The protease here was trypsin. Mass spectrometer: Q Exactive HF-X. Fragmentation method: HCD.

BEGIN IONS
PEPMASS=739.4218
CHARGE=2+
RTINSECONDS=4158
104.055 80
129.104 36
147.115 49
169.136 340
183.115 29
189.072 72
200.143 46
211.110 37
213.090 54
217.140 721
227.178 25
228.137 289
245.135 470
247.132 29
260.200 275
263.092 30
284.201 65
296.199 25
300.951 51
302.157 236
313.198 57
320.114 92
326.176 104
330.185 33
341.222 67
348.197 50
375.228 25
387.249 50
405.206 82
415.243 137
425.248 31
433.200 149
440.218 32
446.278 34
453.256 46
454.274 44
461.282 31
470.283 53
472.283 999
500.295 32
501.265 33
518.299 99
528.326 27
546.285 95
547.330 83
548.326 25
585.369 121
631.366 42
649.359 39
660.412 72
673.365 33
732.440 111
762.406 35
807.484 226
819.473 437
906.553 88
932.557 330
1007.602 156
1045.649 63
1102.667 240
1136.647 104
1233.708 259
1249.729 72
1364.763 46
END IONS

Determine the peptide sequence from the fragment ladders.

The neutral mass is 1476.829 Da for the 2+ precursor at m/z 739.4218.

y series, reading in from the C-terminus, initial value water plus a proton (19.018):
y1 147.115: +128.097 = K
y2 260.200: +113.085 = L/I
y3 375.228: +115.028 = D
y4 472.283: +97.055 = P
y5 585.369: +113.086 = L/I
y6 732.440: +147.071 = F
y7 819.473: +87.033 = S
y8 932.557: +113.084 = L/I
y9 1045.649: +113.092 = L/I
y10 1102.667: +57.018 = G
y11 1233.708: +131.041 = M
y12 1364.763: +131.055 = M
The last y ion falls 113.07 short of MH+, which corresponds to L/I

b series, read from the N-terminus, starting from a proton (1.007):
b2 245.135: +244.128 = maybe F + P, or L/I + M; order not shown
b4 433.200: +188.065 = maybe G + M, or S + T; order not shown
b5 546.285: +113.085 = L/I

The match is IMMGLLSFIPDLK (calculated mass 1476.808 Da). The masses do not tell L from I, so that choice is not read from the ladders.

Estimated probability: 0.99
Marked peaks: imm(M) (104.055), y1-H2O (129.104), y1 (147.115), MG internal (189.072), PD internal (213.090), a2 (217.140), LL internal (227.178), b2 (245.135), y2 (260.200), MM internal (263.092), GLL internal (284.201), MGL internal (302.157), MMG internal (320.114), IPD internal (326.176), LSF-H2O internal (330.185), LSF internal (348.197), y3 (375.228), a4 (405.206), MGLL internal (415.243), b4 (433.200), y4-H2O (454.274), LLSF internal (461.282), y4 (472.283), b5 (546.285), y5 (585.369), y6 (732.440), y7 (819.473), y8 (932.557), y9 (1045.649), y10 (1102.667), y11 (1233.708), y12 (1364.763)